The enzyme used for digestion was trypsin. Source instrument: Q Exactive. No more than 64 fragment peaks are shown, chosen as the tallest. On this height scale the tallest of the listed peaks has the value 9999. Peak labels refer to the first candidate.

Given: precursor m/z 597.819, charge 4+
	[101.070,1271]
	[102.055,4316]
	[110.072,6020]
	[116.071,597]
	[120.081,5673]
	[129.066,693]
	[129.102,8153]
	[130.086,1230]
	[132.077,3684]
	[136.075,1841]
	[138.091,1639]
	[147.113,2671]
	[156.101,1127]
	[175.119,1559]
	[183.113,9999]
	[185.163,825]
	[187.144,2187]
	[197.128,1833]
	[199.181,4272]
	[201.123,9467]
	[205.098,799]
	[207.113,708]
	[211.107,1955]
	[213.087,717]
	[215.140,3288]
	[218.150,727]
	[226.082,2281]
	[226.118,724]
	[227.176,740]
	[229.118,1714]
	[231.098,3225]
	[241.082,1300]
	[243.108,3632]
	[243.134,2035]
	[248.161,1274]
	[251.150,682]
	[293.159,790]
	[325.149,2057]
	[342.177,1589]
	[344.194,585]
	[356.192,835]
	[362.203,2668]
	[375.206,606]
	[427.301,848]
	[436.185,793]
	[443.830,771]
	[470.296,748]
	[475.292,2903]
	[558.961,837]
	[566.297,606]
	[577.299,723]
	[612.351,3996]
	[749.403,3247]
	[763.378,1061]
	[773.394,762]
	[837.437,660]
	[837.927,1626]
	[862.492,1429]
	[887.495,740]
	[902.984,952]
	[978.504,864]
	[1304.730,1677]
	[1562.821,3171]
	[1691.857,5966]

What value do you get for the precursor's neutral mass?
First m/z − 1.00728, then × 4: 2387.247 Da.

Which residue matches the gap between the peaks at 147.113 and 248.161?
The residue mass of threonine (T) is 101.048, which matches the gap of 101.048.

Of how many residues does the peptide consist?
Peptide length = 20 residues.

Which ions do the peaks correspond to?
imm. Q 101.07
a1 102.06
imm. H 110.07
y2-17^2 116.07
y1-18 129.10
y1-17 130.09
y1 147.11
LI-28 internal 199.18
a2 201.12
b2-18 211.11
ET-18 internal 213.09
IE-28 internal 215.14
LI internal 227.18
b2 229.12
ET internal 231.10
NQ internal 243.11
IE internal 243.13
y2 248.16
LH internal 251.15
b3-18 325.15
VNQ internal 342.18
y3-18 344.19
NQL internal 356.19
y3 362.20
y6^2 375.21
y4 475.29
b5-18 566.30
y5 612.35
y6 749.40
y13-17^2 773.39
y14-18^2 837.44
y14-17^2 837.93
y7 862.49
y15^2 902.98
y11 1304.73
y13 1562.82
y14 1691.86

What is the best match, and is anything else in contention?
EVNQLIEEETNKVLHHLNTK
Probability: 99%

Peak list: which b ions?
b2.

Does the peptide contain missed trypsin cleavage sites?
1 missed: after K12.

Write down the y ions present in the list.
y1, y2, y3, y4, y5, y6, y7, y11, y13, y14 and y15.

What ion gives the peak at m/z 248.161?
The peak at m/z 248.161 is y2: the last 2 residues (TK), charge 1+.